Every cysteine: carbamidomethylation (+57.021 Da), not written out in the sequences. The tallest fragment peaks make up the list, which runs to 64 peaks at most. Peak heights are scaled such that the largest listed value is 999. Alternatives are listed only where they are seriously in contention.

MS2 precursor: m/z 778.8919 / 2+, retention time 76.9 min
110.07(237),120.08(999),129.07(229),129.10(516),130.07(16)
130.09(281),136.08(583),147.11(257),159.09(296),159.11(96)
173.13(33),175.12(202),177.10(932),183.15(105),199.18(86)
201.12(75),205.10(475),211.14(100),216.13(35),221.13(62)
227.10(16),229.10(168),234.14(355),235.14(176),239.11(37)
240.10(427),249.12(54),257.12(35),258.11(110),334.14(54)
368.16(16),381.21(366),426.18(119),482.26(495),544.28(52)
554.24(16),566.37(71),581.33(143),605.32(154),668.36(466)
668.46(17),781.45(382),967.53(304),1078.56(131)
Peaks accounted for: {"147.11": "y1+", "234.14": "y2+", "381.21": "y3+", "482.26": "y4+", "581.33": "y5+", "668.36": "y6+", "781.45": "y7+", "967.53": "y8+", "205.10": "b2+", "334.14": "b3+", "129.10": "y1-H2O+", "130.09": "y1-NH3+", "216.13": "y2-H2O+", "1078.56": "y9-NH3+", "177.10": "a2+", "173.13": "internal LS-CO", "201.12": "internal LS", "221.13": "internal TF-CO", "240.10": "internal EQ-H2O", "249.12": "internal TF", "257.12": "internal QQ", "258.11": "internal EQ", "120.08": "immonium F", "159.09": "immonium W"}
Rank 1: GFEQQWLSVTFSK
Chance of being right: 99%
Alternative assignments: none in contention
Molecular formula: C73H105N17O21
Calculated monoisotopic mass: 1555.7671 Da
Intensity explained: 74%
Backbone bonds with an ion: 10 of 12
Order taken from the database: G1-F2

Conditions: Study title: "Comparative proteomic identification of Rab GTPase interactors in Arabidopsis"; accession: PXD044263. The sample derives from Arabidopsis thaliana. Protein digestion was performed with trypsin. The experiment used Q Exactive as its mass spectrometer.